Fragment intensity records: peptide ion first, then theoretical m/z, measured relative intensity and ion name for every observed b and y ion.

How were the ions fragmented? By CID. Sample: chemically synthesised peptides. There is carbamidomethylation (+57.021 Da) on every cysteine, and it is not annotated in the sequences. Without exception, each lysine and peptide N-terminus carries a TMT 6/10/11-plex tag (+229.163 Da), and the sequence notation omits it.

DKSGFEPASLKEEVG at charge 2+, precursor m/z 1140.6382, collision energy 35
(345.197 2%) "b1"
(689.374 1%) "b9++"
(702.455 7%) "b2"
(745.916 1%) "b10++"
(789.487 11%) "b3"
(790.451 16%) "y5"
(846.509 6%) "b4"
(903.535 7%) "y6"
(924.545 31%) "b11++"
(968.543 100%) "y14++"
(989.067 44%) "b12++"
(990.567 14%) "y7"
(993.577 14%) "b5"
(1053.588 69%) "b13++"
(1061.604 15%) "y8"
(1103.122 52%) "b14++"
(1122.620 42%) "b6"
(1158.657 40%) "y9"
(1219.672 1%) "b7"
(1287.699 6%) "y10"
(1290.709 8%) "b8"
(1377.741 4%) "b9"
(1434.768 3%) "y11"
(1490.826 6%) "b10"
(1491.789 10%) "y12"
(1578.821 6%) "y13"
(1936.079 4%) "y14"

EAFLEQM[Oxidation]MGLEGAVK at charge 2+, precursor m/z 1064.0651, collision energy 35
(359.213 6%) "b1"
(376.276 25%) "y1"
(430.250 12%) "b2"
(475.344 6%) "y2"
(577.318 25%) "b3"
(603.403 38%) "y4"
(690.402 19%) "b4"
(732.445 19%) "y5"
(819.445 38%) "b5"
(845.529 6%) "y6"
(902.551 25%) "y7"
(947.504 25%) "b6"
(1033.591 100%) "y8"
(1094.539 6%) "b7"
(1180.627 6%) "y9"
(1225.579 19%) "b8"
(1282.601 12%) "b9"
(1308.685 12%) "y10"
(1395.685 12%) "b10"
(1437.728 6%) "y11"
(1524.728 12%) "b11"
(1751.855 12%) "b14"

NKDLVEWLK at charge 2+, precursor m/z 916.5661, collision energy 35
(344.213 2%) "b1"
(376.276 33%) "y1"
(465.295 3%) "b4++"
(489.360 18%) "y2"
(514.829 3%) "b5++"
(579.350 15%) "b6++"
(672.390 17%) "b7++"
(675.439 49%) "y3"
(701.471 9%) "b2"
(728.932 9%) "b8++"
(744.963 9%) "y8++"
(804.482 26%) "y4"
(816.498 100%) "b3"
(903.550 6%) "y5"
(929.582 13%) "b4"
(1016.634 66%) "y6"
(1028.651 27%) "b5"
(1131.661 12%) "y7"
(1157.693 50%) "b6"
(1343.772 19%) "b7"
(1456.856 21%) "b8"
(1488.919 4%) "y8"

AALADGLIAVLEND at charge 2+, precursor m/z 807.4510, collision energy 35
(248.088 4%) "y2"
(301.207 3%) "b1"
(372.244 3%) "b2"
(377.130 8%) "y3"
(485.328 7%) "b3"
(490.214 29%) "y4"
(556.366 9%) "b4"
(589.283 14%) "y5"
(660.320 24%) "y6"
(671.393 13%) "b5"
(728.414 10%) "b6"
(773.404 10%) "y7"
(841.498 17%) "b7"
(886.488 2%) "y8"
(943.509 1%) "y9"
(954.582 52%) "b8"
(1025.619 40%) "b9"
(1058.536 5%) "y10"
(1124.688 100%) "b10"
(1129.573 7%) "y11"
(1237.772 27%) "b11"
(1242.658 3%) "y12"
(1313.695 3%) "y13"
(1366.814 12%) "b12"

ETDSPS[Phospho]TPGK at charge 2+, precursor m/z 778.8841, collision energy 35
(359.213 7%) "b1"
(376.276 16%) "y1"
(433.297 6%) "y2"
(448.228 1%) "y6++"
(460.260 5%) "b2"
(491.744 3%) "y7++"
(530.350 51%) "y3"
(549.258 6%) "y8++"
(575.287 100%) "b3"
(631.398 41%) "y4"
(662.319 37%) "b4"
(759.372 10%) "b5"
(798.396 18%) "y5"
(895.449 9%) "y6"
(926.371 1%) "b6"
(982.481 20%) "y7"
(1027.418 4%) "b7"
(1097.508 2%) "y8"
(1124.471 2%) "b8"
(1181.492 3%) "b9"
(1198.555 3%) "y9"

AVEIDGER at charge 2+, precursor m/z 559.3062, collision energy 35
(175.119 16%) "y1"
(301.207 7%) "b1"
(359.672 2%) "y6++"
(361.183 77%) "y3"
(400.276 7%) "b2"
(476.210 2%) "y4"
(529.318 21%) "b3"
(589.294 12%) "y5"
(642.402 8%) "b4"
(718.337 4%) "y6"
(757.429 100%) "b5"
(814.451 6%) "b6"
(817.405 8%) "y7"
(943.493 28%) "b7"

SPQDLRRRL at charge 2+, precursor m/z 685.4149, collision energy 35
(288.203 2%) "y2"
(317.202 1%) "b1"
(444.304 2%) "y3"
(527.317 2%) "y8++"
(541.817 2%) "b7++"
(542.314 4%) "b3"
(619.868 100%) "b8++"
(657.341 21%) "b4"
(713.489 12%) "y5"
(926.526 3%) "b6"
(1082.627 2%) "b7"

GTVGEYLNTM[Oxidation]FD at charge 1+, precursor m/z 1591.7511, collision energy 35
(487.308 12%) "b3"
(544.329 9%) "b4"
(673.372 64%) "b5"
(836.435 81%) "b6"
(949.519 100%) "b7"
(1063.562 94%) "b8"
(1105.451 3%) "y9"
(1164.610 76%) "b9"
(1204.519 2%) "y10"
(1305.567 2%) "y11"
(1311.645 36%) "b10"
(1458.714 57%) "b11"

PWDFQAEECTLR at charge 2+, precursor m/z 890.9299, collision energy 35
(389.251 1%) "y3"
(513.302 8%) "b2"
(549.281 13%) "y4"
(628.329 100%) "b3"
(678.324 17%) "y5"
(775.398 8%) "b4"
(807.367 5%) "y6"
(878.404 6%) "y7"
(903.456 11%) "b5"
(974.493 10%) "b6"
(1006.462 6%) "y8"
(1103.536 17%) "b7"
(1153.531 87%) "y9"
(1232.578 13%) "b8"
(1268.558 9%) "y10"
(1392.609 2%) "b9"
(1454.637 3%) "y11"
(1493.657 2%) "b10"
(1606.741 6%) "b11"

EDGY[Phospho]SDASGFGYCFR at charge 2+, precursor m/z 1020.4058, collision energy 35
(322.187 2%) "y2"
(359.213 8%) "b1"
(474.240 51%) "b2"
(482.218 3%) "y3"
(531.261 2%) "b3"
(532.735 1%) "y9++"
(633.764 3%) "y11++"
(645.281 11%) "y4"
(702.303 15%) "y5"
(755.279 2%) "y12++"
(774.291 10%) "b4"
(841.303 2%) "y14++"
(849.371 13%) "y6"
(861.323 6%) "b5"
(906.393 22%) "y7"
(976.350 100%) "b6"
(993.425 23%) "y8"
(1047.387 11%) "b7"
(1064.462 72%) "y9"
(1134.419 4%) "b8"
(1179.489 4%) "y10"
(1191.440 5%) "b9"
(1266.521 7%) "y11"
(1338.509 7%) "b10"
(1395.530 5%) "b11"
(1509.550 1%) "y12"
(1558.594 6%) "b12"
(1566.572 37%) "y13"
(1681.599 5%) "y14"
(1865.693 5%) "b14"